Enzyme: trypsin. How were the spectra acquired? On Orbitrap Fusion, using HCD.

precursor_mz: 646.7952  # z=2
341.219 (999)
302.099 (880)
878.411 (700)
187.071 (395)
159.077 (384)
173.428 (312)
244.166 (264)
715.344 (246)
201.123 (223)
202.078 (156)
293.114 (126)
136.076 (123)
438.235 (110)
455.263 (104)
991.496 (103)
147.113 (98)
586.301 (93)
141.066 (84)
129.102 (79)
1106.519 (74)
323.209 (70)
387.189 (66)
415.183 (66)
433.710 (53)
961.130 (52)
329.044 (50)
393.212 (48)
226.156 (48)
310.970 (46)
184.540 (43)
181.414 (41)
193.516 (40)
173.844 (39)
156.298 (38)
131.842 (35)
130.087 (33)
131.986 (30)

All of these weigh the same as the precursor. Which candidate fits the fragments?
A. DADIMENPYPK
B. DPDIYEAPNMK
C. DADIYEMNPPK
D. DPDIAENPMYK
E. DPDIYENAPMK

Selected: C, DADIYEMNPPK.

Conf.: high, 99%
Peak annotations: 341.219 y3, 302.099 b3, 878.411 y7, 187.071 b2, 159.077 a2, 244.166 y2, 715.344 y6, 293.114 int(YE), 136.076 imm. Y, 438.235 y4-NH3, 455.263 y4, 991.496 y8, 147.113 y1, 586.301 y5, 129.102 y1-H2O, 1106.519 y9, 323.209 y3-H2O, 387.189 a4, 415.183 b4, 226.156 y2-H2O, 130.087 y1-NH3